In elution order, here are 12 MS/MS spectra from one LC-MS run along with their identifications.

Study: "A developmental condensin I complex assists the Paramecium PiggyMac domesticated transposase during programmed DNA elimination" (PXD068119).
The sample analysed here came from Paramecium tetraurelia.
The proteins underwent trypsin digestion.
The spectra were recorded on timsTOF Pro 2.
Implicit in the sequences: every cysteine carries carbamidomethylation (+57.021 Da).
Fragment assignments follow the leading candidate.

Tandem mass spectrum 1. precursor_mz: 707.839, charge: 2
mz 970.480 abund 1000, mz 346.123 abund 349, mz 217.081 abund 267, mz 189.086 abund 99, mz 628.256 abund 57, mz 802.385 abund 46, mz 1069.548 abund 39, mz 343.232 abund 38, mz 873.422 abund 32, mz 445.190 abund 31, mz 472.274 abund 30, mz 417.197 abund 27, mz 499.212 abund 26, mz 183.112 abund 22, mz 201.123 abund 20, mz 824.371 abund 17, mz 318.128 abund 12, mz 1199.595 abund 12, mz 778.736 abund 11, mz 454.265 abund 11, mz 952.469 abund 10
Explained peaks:
343.232 y3
472.274 y4
802.385 y7
873.422 y8
970.480 y9
1069.548 y10
217.081 b2
346.123 b3
445.190 b4
454.265 y4-18
952.469 y9-18
189.086 a2
318.128 a3
417.197 a4
499.212 internal PATND
628.256 internal PATNDE
Peptide call: SEEVPATNDEPVK (confident)
Modified residues: none; Matched intensity: 96%; Bonds covered: 7 of 12; Measured neutral mass: 1413.663 Da

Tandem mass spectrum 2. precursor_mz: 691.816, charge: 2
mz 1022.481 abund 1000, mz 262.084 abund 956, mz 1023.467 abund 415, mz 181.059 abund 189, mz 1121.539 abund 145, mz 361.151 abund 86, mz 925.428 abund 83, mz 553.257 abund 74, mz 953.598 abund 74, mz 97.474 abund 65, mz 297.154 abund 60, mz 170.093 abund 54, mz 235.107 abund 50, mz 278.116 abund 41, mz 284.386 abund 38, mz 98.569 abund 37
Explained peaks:
553.257 y4
925.428 y8
1022.481 y9
1121.539 y10
262.084 b2
361.151 b3
297.154 b3-64
Peptide call: NM[Oxidation]VPGESVYNEK (probable)
Modified residues: oxidation on M2; Matched intensity: 71%; Bonds covered: 4 of 11; Measured neutral mass: 1381.617 Da

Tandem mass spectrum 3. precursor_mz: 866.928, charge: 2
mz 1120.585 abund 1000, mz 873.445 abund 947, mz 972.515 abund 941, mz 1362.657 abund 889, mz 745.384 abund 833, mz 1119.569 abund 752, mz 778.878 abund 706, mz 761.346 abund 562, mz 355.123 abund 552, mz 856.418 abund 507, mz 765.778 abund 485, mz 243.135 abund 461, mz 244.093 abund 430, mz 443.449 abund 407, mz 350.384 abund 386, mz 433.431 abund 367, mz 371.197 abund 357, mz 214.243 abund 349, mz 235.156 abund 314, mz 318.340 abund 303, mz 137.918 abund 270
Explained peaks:
745.384 y6
873.445 y7
972.515 y8
1119.569 y9
1362.657 y11
243.135 b2
371.197 b3
761.346 b6
856.418 y7-17
244.093 internal QD
Peptide call: LEQDQFVQNQQEVK (probable)
Modified residues: none; Matched intensity: 57%; Bonds covered: 6 of 13; Measured neutral mass: 1731.841 Da

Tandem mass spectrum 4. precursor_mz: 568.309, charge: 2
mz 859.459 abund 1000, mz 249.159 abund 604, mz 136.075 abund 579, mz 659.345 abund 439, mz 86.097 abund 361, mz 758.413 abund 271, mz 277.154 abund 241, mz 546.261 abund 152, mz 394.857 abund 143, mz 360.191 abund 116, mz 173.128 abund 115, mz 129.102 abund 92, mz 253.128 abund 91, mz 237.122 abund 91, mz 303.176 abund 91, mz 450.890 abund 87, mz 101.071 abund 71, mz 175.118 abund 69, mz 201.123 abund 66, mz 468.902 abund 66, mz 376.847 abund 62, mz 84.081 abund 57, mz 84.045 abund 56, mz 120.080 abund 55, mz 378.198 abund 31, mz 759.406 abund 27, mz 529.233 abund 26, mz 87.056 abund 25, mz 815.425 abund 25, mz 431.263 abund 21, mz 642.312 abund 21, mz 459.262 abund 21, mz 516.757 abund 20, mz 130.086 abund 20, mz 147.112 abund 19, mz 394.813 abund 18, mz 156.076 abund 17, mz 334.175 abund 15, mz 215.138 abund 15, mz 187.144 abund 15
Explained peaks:
175.118 y1
303.176 y2
546.261 y4
659.345 y5
758.413 y6
859.459 y7
277.154 b2
378.198 b3
529.233 y4-17
642.312 y5-17
360.191 b3-18
459.262 b4-18
815.425 b7-18
249.159 a2
173.128 internal TV-28
187.144 internal LT-28
201.123 internal TV
215.138 internal LT
84.045 imm. E-18
86.097 imm. L/I
87.056 imm. N
101.071 imm. Q
136.075 imm. Y
Peptide call: YLTVINEQR (confident)
Modified residues: none; Matched intensity: 83%; Bonds covered: 6 of 8; Measured neutral mass: 1134.603 Da

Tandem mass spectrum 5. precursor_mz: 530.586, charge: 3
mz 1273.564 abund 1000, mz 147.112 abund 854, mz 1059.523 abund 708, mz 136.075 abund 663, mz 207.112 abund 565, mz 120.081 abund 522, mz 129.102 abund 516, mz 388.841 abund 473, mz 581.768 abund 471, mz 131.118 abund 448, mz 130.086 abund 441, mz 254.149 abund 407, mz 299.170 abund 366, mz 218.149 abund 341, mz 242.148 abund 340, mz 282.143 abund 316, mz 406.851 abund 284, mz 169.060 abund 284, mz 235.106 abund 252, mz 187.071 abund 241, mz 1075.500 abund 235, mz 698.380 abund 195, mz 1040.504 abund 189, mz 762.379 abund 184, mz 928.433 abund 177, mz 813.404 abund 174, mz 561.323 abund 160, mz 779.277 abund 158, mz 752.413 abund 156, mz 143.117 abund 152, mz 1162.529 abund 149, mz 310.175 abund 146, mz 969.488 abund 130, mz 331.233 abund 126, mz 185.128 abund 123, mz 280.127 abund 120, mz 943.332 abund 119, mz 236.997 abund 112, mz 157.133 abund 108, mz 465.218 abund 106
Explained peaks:
147.112 y1
218.149 y2
331.233 y3
561.323 y5
698.380 y6
813.404 y7
928.433 y8
1075.500 y9
1162.529 y10
581.768 y10^2+
187.071 b2
129.102 y1-18
130.086 y1-17
1273.564 y11-17
169.060 b2-18
282.143 b3-18
157.133 internal LA-28
185.128 internal LA
207.112 internal SF-28
235.106 internal SF
242.148 internal LQ
299.170 internal GLQ
120.081 imm. F
Peptide call: EGLQSFDDHTELAK (confident)
Modified residues: none; Matched intensity: 64%; Bonds covered: 10 of 13; Measured neutral mass: 1588.736 Da

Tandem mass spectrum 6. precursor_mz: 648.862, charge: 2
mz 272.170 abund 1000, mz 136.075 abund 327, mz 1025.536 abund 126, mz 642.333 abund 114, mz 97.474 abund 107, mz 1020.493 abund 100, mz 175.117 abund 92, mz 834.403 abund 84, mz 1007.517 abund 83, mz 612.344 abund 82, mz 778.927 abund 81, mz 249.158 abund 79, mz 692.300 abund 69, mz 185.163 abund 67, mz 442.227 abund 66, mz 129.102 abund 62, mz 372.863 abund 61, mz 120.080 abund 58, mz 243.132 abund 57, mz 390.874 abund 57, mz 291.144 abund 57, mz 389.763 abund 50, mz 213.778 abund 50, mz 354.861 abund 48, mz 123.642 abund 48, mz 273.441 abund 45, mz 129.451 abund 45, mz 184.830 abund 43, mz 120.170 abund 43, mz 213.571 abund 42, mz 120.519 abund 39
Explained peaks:
175.117 y1
272.170 y2
612.344 y5
243.132 b2
1025.536 b9
1007.517 b9-18
Peptide call: ELLTLDPKDPR (probable)
Modified residues: none; Matched intensity: 44%; Bonds covered: 4 of 10; Measured neutral mass: 1295.709 Da

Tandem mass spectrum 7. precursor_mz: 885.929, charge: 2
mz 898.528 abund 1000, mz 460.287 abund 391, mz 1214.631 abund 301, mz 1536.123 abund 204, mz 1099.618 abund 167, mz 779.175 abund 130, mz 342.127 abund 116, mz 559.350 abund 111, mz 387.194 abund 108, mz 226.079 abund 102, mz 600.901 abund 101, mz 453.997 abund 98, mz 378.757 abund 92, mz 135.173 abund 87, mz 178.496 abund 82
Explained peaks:
460.287 y4
559.350 y5
898.528 y8
1099.618 y10
1214.631 y11
226.079 b2-18
342.127 internal PED
Peptide call: ENSPEDSNPELVATLR (probable)
Modified residues: none; Matched intensity: 71%; Bonds covered: 5 of 15; Measured neutral mass: 1769.843 Da

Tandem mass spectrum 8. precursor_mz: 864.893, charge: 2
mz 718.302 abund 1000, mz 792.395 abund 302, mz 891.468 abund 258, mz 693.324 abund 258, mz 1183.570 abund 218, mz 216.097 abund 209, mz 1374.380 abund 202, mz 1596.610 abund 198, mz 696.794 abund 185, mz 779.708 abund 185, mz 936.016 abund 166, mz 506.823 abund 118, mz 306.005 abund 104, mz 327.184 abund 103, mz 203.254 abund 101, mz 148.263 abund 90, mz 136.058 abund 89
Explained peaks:
693.324 y5
792.395 y6
891.468 y7
1183.570 y9
216.097 b2
Peptide call: NTDNTYEVVFEQNR (probable)
Modified residues: none; Matched intensity: 33%; Bonds covered: 5 of 13; Measured neutral mass: 1727.771 Da

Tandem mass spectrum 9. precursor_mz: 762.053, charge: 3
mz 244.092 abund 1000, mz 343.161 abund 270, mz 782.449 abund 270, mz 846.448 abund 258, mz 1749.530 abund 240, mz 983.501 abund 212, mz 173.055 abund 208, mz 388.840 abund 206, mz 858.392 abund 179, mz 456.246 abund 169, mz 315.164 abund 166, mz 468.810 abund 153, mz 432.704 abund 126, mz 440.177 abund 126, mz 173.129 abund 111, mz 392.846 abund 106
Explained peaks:
846.448 y8
983.501 y9
173.055 b2
244.092 b3
343.161 b4
456.246 b5
782.449 y8-64
315.164 a4
Peptide call: DGAVLLSEM[Oxidation]QIQHPTAAM[Oxidation]IAR (probable)
Modified residues: oxidation on M9 and oxidation on M18; Matched intensity: 67%; Bonds covered: 6 of 20; Measured neutral mass: 2283.137 Da

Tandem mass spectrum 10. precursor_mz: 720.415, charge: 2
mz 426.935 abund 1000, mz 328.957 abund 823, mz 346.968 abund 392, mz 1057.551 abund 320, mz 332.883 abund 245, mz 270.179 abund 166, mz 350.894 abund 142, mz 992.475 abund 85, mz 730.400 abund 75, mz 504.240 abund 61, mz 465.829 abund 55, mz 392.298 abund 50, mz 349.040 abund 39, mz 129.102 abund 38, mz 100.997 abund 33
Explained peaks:
504.240 y4
730.400 y6
1057.551 y10
270.179 b3
129.102 a2
Peptide call: GVLIGNGVLINNEK (probable)
Modified residues: none; Matched intensity: 19%; Bonds covered: 4 of 13; Measured neutral mass: 1438.815 Da

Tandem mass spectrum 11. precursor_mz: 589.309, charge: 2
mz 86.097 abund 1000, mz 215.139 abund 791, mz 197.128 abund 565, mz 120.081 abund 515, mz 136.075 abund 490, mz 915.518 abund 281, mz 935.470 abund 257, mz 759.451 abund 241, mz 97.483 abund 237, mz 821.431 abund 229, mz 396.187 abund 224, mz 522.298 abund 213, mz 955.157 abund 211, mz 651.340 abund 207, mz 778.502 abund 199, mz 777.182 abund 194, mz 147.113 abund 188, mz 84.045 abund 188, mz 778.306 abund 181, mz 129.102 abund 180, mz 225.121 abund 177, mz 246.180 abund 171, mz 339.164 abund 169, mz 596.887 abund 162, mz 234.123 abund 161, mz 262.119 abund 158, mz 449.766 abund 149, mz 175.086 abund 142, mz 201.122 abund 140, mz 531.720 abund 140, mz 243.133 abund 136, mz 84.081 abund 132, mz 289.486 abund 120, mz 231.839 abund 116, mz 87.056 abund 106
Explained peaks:
147.113 y1
246.180 y2
522.298 y4
651.340 y5
821.431 y7
935.470 y8
243.133 b2
129.102 y1-18
225.121 b2-18
339.164 b3-18
396.187 b4-18
215.139 a2
84.045 imm. E-18
84.081 imm. K-17
86.097 imm. L/I
87.056 imm. N
120.081 imm. F
Peptide call: ELNGLEFEVK (confident)
Modified residues: none; Matched intensity: 56%; Bonds covered: 6 of 9; Measured neutral mass: 1176.603 Da

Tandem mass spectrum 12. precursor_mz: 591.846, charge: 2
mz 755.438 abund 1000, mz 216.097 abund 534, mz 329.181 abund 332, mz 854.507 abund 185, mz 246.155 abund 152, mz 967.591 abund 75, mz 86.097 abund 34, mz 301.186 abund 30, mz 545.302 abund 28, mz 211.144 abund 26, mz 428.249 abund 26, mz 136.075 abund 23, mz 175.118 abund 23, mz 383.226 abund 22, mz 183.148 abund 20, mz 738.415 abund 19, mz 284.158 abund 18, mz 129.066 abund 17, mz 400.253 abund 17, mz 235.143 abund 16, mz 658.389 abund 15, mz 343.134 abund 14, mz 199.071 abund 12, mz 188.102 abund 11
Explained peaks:
175.118 y1
246.155 y2
545.302 y5
658.389 y6
755.438 y7
854.507 y8
967.591 y9
216.097 b2
329.181 b3
428.249 b4
738.415 y7-17
199.071 b2-17
188.102 a2
301.186 a3
400.253 a4
183.148 internal PI-28
211.144 internal PI
86.097 imm. L/I
Peptide call: TNIVPIIADAR (confident)
Modified residues: none; Matched intensity: 96%; Bonds covered: 7 of 10; Measured neutral mass: 1181.677 Da